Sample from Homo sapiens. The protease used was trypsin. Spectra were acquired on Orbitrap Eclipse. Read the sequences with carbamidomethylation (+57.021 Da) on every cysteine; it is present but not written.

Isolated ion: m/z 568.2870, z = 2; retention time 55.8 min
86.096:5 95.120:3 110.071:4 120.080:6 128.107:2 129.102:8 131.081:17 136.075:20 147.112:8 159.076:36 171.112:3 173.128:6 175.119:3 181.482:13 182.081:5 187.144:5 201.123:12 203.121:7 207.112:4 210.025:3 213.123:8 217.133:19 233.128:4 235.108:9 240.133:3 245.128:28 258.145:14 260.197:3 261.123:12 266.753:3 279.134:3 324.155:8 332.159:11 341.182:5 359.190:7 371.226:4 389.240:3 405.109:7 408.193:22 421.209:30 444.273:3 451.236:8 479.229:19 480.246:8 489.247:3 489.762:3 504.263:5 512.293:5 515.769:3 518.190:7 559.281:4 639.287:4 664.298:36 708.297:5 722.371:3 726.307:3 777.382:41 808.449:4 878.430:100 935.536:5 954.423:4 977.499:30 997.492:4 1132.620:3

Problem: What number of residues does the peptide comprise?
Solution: Number of residues: 10.

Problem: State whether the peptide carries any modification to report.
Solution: No.

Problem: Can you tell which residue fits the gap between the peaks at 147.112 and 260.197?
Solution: Between the peaks lies a gap of 113.085, matching leucine or isoleucine (L/I), for which the residue mass is 113.084.

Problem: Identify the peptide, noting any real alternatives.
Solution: SAVTICDELK
Confidence: 0.99

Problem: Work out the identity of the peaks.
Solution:
  878.430 y7
  777.382 y6
  664.298 y5
  159.076 b2
  977.499 y8
  131.081 a2
  258.145 b3
  201.123 int. VT
  129.102 y1-H2O
  480.246 y8-H2O^2
  147.112 y1
  518.190 int. ICDE
  359.190 b4
  405.109 int. CDE
  173.128 int. VT-CO
  341.182 b4-H2O
  504.263 y4
  86.096 imm(L/I)
  559.281 p-H2O^2
  371.226 y3-H2O
  515.769 y9-H2O^2
  260.197 y2
  489.247 y8^2
  171.112 int. AV
  240.133 b3-H2O
  389.240 y3